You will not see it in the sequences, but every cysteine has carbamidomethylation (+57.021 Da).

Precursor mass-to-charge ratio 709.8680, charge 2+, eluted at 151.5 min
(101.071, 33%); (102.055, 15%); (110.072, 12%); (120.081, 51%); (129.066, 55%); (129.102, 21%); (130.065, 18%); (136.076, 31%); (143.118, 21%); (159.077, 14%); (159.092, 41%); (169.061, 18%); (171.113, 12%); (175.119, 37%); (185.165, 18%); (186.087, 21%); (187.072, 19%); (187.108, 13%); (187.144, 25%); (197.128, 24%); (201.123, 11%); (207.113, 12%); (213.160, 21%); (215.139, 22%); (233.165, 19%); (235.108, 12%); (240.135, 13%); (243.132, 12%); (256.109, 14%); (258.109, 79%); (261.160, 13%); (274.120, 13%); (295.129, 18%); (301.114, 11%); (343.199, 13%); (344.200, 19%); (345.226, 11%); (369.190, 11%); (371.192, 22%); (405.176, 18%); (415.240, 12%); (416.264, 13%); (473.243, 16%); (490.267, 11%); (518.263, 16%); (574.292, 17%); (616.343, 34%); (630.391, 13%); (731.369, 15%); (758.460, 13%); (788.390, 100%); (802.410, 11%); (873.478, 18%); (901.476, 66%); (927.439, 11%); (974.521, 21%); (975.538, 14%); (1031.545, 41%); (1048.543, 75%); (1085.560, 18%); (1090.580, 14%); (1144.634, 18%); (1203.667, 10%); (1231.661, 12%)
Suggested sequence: GAEIFIGDLAQER
Match probability: 0.99
Also possible: none found
Monoisotopic mass: 1417.7201 Da
Precursor mass error: +0.9 ppm
Bond coverage: 8 of 12
Precursor neutral mass: 1417.721 Da
Peak identities:
101.071: a2
102.055: immonium E
120.081: immonium F
129.066: b2
143.118: int(IG-CO)
171.113: int(IG)
175.119: y1
215.139: int(EI-CO)
233.165: int(IF-CO)
243.132: int(EI)
258.109: b3
261.160: int(IF)
343.199: a4
371.192: b4
490.267: a5
518.263: b5
616.343: y5
731.369: y6
788.390: y7
901.476: y8
1048.543: y9

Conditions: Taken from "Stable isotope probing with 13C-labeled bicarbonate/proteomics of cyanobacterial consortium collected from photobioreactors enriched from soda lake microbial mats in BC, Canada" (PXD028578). The analysed material came from Phormidium sp. OSCR. Recorded for this sample: material: cell pellet; treatment: 13C-bicarbonate (2% 13C); setting: stirred photobioreactor, 16:8 h light:dark. Proteolysis: trypsin. The mass spectrometer used was Q Exactive, with HCD as the fragmentation method.